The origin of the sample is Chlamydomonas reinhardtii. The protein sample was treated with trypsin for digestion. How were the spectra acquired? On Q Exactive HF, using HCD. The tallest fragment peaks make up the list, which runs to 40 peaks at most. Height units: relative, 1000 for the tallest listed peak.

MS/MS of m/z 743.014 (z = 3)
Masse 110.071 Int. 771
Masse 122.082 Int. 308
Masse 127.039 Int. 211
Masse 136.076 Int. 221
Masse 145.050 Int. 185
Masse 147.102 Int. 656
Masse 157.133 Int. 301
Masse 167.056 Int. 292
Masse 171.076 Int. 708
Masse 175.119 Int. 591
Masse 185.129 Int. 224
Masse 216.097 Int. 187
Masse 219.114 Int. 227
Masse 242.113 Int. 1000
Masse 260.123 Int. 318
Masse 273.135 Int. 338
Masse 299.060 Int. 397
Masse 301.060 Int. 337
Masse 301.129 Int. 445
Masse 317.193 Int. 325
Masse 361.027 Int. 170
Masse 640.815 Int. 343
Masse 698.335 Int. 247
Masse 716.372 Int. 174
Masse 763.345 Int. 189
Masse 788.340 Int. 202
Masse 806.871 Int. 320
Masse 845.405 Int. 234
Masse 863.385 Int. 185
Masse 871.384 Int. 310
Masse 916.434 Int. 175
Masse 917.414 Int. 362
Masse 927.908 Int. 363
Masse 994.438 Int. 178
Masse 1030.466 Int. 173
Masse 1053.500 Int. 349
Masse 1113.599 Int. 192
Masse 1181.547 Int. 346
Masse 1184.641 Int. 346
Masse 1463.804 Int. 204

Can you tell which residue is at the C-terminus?
That is arginine (R).

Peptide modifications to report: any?
No modifications to list.

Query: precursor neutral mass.
Evaluating 3 × (m/z − 1.00728) gives 2226.020 Da.

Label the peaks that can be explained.
175.119: y1+; 317.193: y3+; 716.372: y8+; 845.405: y9+; 916.434: y10+; 1053.500: y11+; 1181.547: y13+; 640.815: y14++; 698.335: y15++; 927.908: y19++; 260.123: b3+; 171.076: b2-H2O+; 242.113: b3-H2O+; 157.133: AL-CO internal; 185.129: AL internal; 110.071: immonium H

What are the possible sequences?
STALNESEDVGAHAEAAAADAAR 99%

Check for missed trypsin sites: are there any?
It has none.

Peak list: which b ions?
b3.

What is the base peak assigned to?
Peak at m/z 242.113, assigned b3-H2O+: the first 3 residues (STA), charge 1+ after loss of water.

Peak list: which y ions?
y1, y3, y8, y9, y10, y11, y13, y14, y15 and y19.